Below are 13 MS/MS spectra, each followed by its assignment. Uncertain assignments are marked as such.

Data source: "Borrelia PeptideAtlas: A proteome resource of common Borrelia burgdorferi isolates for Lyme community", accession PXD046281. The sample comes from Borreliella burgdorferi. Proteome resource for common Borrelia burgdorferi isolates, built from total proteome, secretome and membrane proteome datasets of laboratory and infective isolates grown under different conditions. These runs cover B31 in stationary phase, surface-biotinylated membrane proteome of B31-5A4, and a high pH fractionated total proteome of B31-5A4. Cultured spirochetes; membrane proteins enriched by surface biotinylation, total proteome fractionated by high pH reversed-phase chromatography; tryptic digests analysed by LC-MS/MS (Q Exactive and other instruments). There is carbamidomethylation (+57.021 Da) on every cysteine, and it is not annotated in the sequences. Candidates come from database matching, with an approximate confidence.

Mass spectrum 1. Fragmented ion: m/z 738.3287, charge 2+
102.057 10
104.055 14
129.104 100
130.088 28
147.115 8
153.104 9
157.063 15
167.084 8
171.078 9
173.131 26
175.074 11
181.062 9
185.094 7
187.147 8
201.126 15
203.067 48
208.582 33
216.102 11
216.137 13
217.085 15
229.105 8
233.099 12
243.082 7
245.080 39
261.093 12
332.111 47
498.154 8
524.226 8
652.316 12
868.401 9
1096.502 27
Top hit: none found

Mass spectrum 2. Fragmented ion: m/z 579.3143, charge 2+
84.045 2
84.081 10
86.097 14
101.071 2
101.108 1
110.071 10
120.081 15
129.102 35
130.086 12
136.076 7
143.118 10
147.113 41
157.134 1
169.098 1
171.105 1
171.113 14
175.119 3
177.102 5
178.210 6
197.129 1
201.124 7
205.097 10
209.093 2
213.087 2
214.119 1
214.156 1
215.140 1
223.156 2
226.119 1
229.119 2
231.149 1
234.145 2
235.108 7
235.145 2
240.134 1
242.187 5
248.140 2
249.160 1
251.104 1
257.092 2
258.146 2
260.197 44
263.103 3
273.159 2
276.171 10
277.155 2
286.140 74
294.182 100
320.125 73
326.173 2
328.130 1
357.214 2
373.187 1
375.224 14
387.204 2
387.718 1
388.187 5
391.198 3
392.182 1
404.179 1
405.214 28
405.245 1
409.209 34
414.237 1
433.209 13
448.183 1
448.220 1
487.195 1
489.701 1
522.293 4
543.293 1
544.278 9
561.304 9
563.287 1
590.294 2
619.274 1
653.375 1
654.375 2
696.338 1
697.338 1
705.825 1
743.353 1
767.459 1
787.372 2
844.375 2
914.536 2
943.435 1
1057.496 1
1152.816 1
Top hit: unassigned

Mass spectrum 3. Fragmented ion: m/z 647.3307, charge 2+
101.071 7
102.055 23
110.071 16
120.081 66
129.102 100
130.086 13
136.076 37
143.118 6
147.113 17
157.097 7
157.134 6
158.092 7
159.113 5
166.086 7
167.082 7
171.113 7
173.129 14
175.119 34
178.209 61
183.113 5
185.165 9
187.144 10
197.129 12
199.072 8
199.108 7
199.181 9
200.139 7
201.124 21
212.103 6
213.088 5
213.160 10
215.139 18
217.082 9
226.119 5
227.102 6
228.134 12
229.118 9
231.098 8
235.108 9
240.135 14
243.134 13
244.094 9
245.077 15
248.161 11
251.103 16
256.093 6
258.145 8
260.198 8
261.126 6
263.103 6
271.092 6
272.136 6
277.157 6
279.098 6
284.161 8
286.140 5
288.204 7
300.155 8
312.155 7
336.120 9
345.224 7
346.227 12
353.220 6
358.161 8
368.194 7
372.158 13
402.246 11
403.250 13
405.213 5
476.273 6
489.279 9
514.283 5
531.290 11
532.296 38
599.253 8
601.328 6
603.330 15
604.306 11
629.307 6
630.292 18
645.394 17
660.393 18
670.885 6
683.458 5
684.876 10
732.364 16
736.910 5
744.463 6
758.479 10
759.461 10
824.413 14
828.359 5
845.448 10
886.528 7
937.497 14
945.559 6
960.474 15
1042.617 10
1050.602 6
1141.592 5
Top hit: not identified

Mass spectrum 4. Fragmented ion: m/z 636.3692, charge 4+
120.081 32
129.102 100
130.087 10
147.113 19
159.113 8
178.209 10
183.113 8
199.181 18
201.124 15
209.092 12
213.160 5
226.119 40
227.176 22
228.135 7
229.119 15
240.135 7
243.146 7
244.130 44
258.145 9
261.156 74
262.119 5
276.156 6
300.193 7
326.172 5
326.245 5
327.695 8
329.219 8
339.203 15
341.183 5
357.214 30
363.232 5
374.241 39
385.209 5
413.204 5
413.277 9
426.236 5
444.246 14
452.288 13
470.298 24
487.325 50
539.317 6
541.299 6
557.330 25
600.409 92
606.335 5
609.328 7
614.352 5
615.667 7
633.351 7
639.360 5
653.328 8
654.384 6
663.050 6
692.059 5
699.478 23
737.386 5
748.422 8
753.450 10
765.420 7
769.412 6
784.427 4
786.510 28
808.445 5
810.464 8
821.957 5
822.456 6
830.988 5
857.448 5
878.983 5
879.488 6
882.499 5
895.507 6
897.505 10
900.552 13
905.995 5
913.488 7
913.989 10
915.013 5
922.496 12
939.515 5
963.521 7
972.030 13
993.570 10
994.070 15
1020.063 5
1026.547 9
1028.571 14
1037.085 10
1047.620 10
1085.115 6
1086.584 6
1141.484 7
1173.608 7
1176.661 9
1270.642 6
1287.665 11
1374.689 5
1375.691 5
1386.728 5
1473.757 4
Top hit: none found

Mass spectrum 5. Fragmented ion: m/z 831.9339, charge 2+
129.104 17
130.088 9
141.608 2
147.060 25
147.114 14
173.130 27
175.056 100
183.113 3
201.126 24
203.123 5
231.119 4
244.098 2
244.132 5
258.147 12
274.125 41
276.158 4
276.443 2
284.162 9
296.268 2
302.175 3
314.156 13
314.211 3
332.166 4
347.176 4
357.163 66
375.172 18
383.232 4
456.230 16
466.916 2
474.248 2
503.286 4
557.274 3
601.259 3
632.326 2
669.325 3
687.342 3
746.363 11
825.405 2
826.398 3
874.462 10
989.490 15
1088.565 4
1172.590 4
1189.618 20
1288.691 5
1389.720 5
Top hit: [+42.0106]-MVTVTVDKNENLEK picked at isotope +1
Confidence: secure
Theoretical neutral mass: 1660.8342 Da; Bond coverage: 11 of 13
Interpreted peaks:
m/z 147.114: y1
m/z 276.158: y2
m/z 503.286: y4
m/z 632.326: y5
m/z 746.363: y6
m/z 874.462: y7
m/z 989.490: y8
m/z 1088.565: y9
m/z 1189.618: y10
m/z 1288.691: y11
m/z 1389.720: y12
m/z 129.104: y1-18
m/z 130.088: y1-17
m/z 258.147: y2-18
m/z 1172.590: y10-17
m/z 284.162: TVT-18 internal
m/z 302.175: TVT internal

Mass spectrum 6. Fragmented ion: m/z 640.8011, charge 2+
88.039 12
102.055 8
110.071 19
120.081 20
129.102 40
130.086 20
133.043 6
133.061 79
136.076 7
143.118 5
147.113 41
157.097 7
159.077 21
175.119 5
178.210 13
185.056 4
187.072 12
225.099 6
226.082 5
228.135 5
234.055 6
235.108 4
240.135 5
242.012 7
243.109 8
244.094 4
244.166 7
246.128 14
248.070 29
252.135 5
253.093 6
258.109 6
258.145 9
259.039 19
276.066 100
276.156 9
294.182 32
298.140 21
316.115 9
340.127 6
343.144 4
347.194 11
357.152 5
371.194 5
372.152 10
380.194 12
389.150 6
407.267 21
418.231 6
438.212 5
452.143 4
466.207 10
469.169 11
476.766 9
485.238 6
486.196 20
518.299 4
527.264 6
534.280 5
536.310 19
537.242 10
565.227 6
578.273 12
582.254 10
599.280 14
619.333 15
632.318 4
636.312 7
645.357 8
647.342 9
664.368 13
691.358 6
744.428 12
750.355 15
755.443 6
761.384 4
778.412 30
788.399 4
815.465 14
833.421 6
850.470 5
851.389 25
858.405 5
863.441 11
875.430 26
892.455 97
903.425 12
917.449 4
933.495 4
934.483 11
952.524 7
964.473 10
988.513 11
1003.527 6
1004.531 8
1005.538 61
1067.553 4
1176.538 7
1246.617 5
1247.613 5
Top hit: DCINNQELFK
Confidence: secure
Theoretical neutral mass: 1279.5867 Da; Bond coverage: 8 of 9
Interpreted peaks:
m/z 147.113: y1
m/z 294.182: y2
m/z 407.267: y3
m/z 536.310: y4
m/z 664.368: y5
m/z 778.412: y6
m/z 892.455: y7
m/z 1005.538: y8
m/z 276.066: b2
m/z 389.150: b3
m/z 129.102: y1-18
m/z 130.086: y1-17
m/z 518.299: y4-18
m/z 647.342: y5-17
m/z 761.384: y6-17
m/z 875.430: y7-17
m/z 988.513: y8-17
m/z 88.039: a1
m/z 248.070: a2
m/z 228.135: IN internal
m/z 243.109: NQ internal
m/z 258.109: QE internal
m/z 357.152: NNQ internal
m/z 371.194: QEL internal
m/z 372.152: NQE internal
m/z 485.238: NQEL internal
m/z 486.196: NNQE internal
m/z 102.055: immonium E
m/z 120.081: immonium F
m/z 133.043: immonium C(cam)

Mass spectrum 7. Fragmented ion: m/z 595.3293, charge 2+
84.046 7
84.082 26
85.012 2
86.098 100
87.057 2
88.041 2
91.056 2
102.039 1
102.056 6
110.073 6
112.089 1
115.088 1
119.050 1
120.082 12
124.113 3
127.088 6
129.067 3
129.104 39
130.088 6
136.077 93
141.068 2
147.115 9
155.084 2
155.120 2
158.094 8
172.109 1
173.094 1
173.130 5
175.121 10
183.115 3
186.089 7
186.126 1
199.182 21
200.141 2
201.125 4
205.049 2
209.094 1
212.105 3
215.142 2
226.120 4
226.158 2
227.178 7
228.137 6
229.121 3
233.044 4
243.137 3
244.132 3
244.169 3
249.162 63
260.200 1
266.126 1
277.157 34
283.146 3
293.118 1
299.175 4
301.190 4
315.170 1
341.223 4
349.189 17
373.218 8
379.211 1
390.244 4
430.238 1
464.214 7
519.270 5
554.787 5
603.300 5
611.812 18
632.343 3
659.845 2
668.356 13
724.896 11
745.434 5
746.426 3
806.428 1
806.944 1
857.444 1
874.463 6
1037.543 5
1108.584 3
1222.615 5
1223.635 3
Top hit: unknown

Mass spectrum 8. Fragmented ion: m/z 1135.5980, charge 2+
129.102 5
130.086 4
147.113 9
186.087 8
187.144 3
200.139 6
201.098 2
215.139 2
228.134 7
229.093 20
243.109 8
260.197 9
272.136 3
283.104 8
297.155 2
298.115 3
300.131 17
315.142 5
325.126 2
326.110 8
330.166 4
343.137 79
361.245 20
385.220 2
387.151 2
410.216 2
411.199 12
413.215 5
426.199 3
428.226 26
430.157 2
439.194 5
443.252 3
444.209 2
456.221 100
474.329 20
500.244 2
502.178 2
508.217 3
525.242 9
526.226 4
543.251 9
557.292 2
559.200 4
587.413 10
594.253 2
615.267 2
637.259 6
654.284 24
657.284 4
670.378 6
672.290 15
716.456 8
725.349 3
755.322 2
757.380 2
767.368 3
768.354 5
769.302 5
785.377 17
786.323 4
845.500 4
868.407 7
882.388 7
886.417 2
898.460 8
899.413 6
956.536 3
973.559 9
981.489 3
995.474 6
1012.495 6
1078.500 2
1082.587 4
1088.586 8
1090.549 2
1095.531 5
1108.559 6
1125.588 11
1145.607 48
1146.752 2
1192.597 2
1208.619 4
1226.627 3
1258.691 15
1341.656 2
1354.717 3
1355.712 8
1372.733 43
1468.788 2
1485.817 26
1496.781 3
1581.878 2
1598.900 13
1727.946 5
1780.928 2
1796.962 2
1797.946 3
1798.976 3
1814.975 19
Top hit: [+42.0106]-GQ[+0.9840]NISELINLGDQEEILTIK
Confidence: favoured
Not ruled out: [+42.0106]-GQN[+0.9840]ISELINLGDQEEILTIK - outside chance
Same sequence; the site is what is uncertain.
Interpreted peaks under the best match:
m/z 147.113: y1
m/z 260.197: y2
m/z 361.245: y3
m/z 474.329: y4
m/z 587.413: y5
m/z 716.456: y6
m/z 845.500: y7
m/z 973.559: y8
m/z 1088.586: y9
m/z 1145.607: y10
m/z 1258.691: y11
m/z 1372.733: y12
m/z 1485.817: y13
m/z 1598.900: y14
m/z 1727.946: y15
m/z 1814.975: y16
m/z 672.290: b6
m/z 785.377: b7
m/z 898.460: b8
m/z 1012.495: b9
m/z 1125.588: b10
m/z 129.102: y1-18
m/z 130.086: y1-17
m/z 956.536: y8-17
m/z 1354.717: y12-18
m/z 1355.712: y12-17
m/z 1468.788: y13-17
m/z 1581.878: y14-17
m/z 1796.962: y16-18
m/z 1797.946: y16-17
m/z 995.474: b9-17
m/z 1108.559: b10-17
m/z 757.380: a7
m/z 187.144: LT-28 internal
m/z 200.139: NI-28 internal
m/z 215.139: LT internal
m/z 228.134: NI internal
m/z 330.166: ISE internal
m/z 387.151: QEE internal
m/z 430.157: GDQE internal
m/z 443.252: ISEL internal
m/z 444.209: Q[+0.9840]NIS internal
m/z 500.244: QEEI internal
m/z 502.178: DQEE internal
m/z 1798.976: y16-17 isotope

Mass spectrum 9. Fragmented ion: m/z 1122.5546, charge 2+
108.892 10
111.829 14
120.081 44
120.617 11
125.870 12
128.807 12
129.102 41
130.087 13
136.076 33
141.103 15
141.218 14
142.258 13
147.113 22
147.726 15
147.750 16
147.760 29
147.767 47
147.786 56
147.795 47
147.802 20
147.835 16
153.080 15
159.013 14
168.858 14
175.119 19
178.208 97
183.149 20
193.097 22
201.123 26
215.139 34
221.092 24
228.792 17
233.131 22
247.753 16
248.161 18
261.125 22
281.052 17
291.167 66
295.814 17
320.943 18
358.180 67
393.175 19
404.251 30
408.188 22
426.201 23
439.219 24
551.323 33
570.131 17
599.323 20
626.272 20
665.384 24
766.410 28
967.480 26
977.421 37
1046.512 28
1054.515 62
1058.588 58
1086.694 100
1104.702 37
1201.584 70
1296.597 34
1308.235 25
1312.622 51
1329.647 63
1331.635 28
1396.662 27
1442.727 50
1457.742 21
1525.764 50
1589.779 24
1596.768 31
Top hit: EINSPIM[+15.9949]IQFSNSGSAFISGK picked at isotope +1
Confidence: probable
Theoretical neutral mass: 2242.0940 Da; Bond coverage: 11 of 20
Interpreted peaks:
m/z 147.113: y1
m/z 291.167: y3
m/z 404.251: y4
m/z 551.323: y5
m/z 766.410: y8
m/z 967.480: y10
m/z 1054.515: y11
m/z 1201.584: y12
m/z 1329.647: y13
m/z 1442.727: y14
m/z 1589.779: y15
m/z 129.102: y1-18
m/z 130.087: y1-17
m/z 1312.622: y13-17
m/z 1525.764: y15-64
m/z 426.201: b4-18
m/z 215.139: a2
m/z 358.180: PIM[+15.9949] internal
m/z 599.323: PIM[+15.9949]IQ internal
m/z 120.081: immonium F

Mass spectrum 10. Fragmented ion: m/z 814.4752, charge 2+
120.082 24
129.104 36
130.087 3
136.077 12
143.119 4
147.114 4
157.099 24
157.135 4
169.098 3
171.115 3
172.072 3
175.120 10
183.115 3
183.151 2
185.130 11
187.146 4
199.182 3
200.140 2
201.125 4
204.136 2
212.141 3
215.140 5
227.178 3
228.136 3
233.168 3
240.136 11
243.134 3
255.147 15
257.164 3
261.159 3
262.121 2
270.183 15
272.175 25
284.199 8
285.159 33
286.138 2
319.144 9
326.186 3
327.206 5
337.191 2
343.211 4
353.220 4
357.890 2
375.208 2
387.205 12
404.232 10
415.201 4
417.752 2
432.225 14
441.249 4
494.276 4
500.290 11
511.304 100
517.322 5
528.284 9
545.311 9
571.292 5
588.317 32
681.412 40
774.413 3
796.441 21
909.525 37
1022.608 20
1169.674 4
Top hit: no peptide assigned

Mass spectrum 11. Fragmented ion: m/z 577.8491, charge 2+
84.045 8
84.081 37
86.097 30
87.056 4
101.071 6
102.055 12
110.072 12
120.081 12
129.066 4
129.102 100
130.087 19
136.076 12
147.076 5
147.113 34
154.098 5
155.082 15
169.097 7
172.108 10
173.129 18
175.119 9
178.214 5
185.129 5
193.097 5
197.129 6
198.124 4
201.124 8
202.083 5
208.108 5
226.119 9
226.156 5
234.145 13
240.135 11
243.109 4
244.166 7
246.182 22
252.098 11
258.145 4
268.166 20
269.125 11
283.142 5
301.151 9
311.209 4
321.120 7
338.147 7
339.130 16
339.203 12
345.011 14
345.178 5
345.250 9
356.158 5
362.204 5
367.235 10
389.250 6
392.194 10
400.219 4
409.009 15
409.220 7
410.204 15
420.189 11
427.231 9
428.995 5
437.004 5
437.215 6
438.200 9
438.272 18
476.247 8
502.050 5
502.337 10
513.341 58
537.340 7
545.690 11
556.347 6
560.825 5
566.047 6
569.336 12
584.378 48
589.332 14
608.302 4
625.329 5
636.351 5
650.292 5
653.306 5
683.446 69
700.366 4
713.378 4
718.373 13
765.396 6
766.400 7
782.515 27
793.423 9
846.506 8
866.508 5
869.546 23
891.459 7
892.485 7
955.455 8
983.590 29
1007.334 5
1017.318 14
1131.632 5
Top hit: not identified

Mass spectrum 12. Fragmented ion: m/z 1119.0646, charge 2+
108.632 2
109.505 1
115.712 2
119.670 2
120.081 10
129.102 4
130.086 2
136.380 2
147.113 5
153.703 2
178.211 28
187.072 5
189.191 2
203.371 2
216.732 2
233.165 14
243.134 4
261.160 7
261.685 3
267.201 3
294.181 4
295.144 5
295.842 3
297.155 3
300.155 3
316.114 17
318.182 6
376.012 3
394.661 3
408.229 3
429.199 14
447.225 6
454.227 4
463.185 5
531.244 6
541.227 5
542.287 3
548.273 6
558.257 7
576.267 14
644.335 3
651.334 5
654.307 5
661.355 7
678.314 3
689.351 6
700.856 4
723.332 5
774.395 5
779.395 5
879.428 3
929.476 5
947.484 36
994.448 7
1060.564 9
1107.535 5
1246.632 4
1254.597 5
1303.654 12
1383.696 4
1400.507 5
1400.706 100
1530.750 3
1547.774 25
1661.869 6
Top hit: FLGEEFISAIGSKAN[+0.9840]YVDFK picked at isotope +1
Confidence: secure
Theoretical neutral mass: 2235.1100 Da; Bond coverage: 8 of 19
Interpreted peaks:
m/z 147.113: y1
m/z 294.181: y2
m/z 1400.706: y13
m/z 700.856: y13^2
m/z 261.160: b2
m/z 318.182: b3
m/z 447.225: b4
m/z 576.267: b5
m/z 723.332: b6
m/z 129.102: y1-18
m/z 130.086: y1-17
m/z 654.307: y5-17
m/z 558.257: b5-18
m/z 1547.774: b15-18
m/z 774.395: b15-18^2
m/z 233.165: a2
m/z 548.273: a5
m/z 187.072: GE internal
m/z 300.155: LGE internal
m/z 316.114: GEE internal
m/z 429.199: LGEE internal
m/z 463.185: GEEF internal
m/z 120.081: immonium F

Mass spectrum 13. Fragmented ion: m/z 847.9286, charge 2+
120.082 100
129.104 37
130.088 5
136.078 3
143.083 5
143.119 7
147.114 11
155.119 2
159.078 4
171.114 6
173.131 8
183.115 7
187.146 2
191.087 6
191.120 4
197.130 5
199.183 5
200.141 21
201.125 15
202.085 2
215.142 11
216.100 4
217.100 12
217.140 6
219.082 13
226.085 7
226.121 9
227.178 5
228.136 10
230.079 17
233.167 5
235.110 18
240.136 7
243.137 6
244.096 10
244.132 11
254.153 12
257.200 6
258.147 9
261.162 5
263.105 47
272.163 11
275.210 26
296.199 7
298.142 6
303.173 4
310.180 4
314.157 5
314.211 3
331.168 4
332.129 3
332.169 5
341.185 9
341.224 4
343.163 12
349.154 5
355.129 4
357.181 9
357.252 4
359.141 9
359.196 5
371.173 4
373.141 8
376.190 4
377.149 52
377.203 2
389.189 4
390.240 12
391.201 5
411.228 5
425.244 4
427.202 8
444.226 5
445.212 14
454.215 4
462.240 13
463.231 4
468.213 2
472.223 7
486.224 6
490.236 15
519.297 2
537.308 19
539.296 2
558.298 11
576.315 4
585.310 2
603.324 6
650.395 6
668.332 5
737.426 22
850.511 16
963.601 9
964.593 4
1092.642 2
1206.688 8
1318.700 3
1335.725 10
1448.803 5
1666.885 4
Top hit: unidentified